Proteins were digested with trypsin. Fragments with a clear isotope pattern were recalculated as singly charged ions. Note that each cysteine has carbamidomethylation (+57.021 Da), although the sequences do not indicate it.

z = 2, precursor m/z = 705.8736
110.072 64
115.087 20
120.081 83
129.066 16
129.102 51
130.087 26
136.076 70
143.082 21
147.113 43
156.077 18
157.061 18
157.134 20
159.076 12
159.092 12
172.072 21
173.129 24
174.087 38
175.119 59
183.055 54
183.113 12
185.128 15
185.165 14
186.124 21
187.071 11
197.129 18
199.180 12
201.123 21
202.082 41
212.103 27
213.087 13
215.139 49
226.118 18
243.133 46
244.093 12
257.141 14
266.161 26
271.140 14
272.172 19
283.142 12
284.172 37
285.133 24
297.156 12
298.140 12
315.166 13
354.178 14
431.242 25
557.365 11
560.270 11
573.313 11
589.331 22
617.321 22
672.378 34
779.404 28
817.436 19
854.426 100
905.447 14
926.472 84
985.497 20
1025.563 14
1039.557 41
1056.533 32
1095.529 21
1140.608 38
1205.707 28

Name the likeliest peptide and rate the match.
AAQTLFW(kyn)TELAR
Confidence in the match: 90%
Competing matches: none close

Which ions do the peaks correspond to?
115.09 a2, 120.08 imm(F), 143.08 b2, 159.09 imm(W), 175.12 y1, 271.14 b3, 354.18 b4-18, 589.33 y5, 779.40 y6, 905.45 b8-18, 926.47 y7, 1039.56 y8, 1140.61 y9